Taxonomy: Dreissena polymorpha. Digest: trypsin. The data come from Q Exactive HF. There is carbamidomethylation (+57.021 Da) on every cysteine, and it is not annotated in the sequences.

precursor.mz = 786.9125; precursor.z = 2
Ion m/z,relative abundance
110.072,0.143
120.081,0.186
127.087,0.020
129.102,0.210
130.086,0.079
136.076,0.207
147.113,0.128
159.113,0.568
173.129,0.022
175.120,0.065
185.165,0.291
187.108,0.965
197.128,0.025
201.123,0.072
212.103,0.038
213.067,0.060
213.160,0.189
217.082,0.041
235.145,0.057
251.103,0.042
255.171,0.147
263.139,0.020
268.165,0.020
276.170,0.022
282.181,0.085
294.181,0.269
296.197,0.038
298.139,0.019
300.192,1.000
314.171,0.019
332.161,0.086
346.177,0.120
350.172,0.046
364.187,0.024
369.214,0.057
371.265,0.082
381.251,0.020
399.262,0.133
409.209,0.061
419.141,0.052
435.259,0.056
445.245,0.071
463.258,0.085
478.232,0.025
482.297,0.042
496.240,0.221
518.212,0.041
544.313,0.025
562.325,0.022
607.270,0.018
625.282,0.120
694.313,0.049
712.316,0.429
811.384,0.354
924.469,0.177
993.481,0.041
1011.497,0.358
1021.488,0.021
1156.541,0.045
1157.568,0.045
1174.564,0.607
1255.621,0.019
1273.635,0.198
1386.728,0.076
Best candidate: SVLVYSLVSESDFK (0.99)
Mods: none; Molecular formula: C72H113N15O24; Calculated mass: 1571.8083 Da; Mass error: +1.4 ppm; Bonds covered: 12 of 13; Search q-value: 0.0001; Protein's organism: Dreissena polymorpha
Ions assigned: 120.081 imm F | 129.102 y1-H2O | 130.086 y1-NH3 | 136.076 imm Y | 147.113 y1 | 159.113 a2 | 173.129 internal SL-CO | 185.165 internal VL-CO | 187.108 b2 | 201.123 internal SL | 213.160 internal VL | 217.082 internal SE | 235.145 internal VY-CO | 251.103 internal YS | 263.139 internal VY | 276.170 y2-H2O | 282.181 b3-H2O | 294.181 y2 | 300.192 b3 | 332.161 internal VYS-H2O | 346.177 internal YSL-H2O | 350.172 internal VYS | 364.187 internal YSL | 371.265 a4 | 381.251 b4-H2O | 399.262 b4 | 409.209 y3 | 419.141 internal SESD | 463.258 internal LVYS | 478.232 y4-H2O | 496.240 y4 | 544.313 b5-H2O | 562.325 b5 | 607.270 y5-H2O | 625.282 y5 | 712.316 y6 | 811.384 y7 | 924.469 y8 | 993.481 y9-H2O | 1011.497 y9 | 1174.564 y10 | 1255.621 y11-H2O | 1273.635 y11 | 1386.728 y12